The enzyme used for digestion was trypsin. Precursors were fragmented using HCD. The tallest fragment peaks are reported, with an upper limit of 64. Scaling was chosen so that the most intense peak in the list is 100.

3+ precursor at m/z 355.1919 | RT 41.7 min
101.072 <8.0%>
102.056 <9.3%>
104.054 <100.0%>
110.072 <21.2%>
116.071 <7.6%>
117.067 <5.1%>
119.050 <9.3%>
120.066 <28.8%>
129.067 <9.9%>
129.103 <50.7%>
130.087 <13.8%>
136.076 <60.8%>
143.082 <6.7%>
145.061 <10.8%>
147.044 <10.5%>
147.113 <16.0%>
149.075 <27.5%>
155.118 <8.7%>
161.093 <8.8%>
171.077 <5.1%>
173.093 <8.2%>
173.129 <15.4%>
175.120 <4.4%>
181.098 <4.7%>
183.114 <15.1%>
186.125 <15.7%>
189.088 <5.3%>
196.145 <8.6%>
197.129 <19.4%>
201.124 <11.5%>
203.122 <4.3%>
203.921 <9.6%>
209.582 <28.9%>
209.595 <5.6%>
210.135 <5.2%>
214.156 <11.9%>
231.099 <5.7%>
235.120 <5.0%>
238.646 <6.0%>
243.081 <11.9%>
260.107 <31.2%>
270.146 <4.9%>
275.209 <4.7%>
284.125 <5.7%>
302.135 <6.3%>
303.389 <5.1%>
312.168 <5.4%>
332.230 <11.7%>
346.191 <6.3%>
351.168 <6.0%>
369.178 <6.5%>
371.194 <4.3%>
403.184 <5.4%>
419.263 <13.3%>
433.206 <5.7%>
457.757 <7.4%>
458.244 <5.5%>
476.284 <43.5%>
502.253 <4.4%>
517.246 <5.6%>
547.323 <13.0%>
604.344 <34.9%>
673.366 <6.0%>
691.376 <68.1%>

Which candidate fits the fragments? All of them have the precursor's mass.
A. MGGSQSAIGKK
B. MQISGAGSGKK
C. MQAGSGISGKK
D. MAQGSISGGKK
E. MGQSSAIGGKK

B

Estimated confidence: 99%
Peak assignments:
m/z 147.113: y1
m/z 275.209: y2
m/z 332.230: y3
m/z 419.263: y4
m/z 210.135: y4++
m/z 476.284: y5
m/z 238.646: y5++
m/z 547.323: y6
m/z 604.344: y7
m/z 691.376: y8
m/z 346.191: y8++
m/z 260.107: b2
m/z 517.246: b5
m/z 129.103: y1-H2O
m/z 130.087: y1-NH3
m/z 673.366: y8-H2O
m/z 457.757: y10-H2O++
m/z 243.081: b2-NH3
m/z 117.067: internal SG-CO
m/z 129.067: internal GA
m/z 145.061: internal SG
m/z 173.129: internal IS-CO
m/z 183.114: internal IS-H2O
m/z 186.125: internal GK
m/z 201.124: internal IS
m/z 101.072: imm. Q
m/z 104.054: imm. M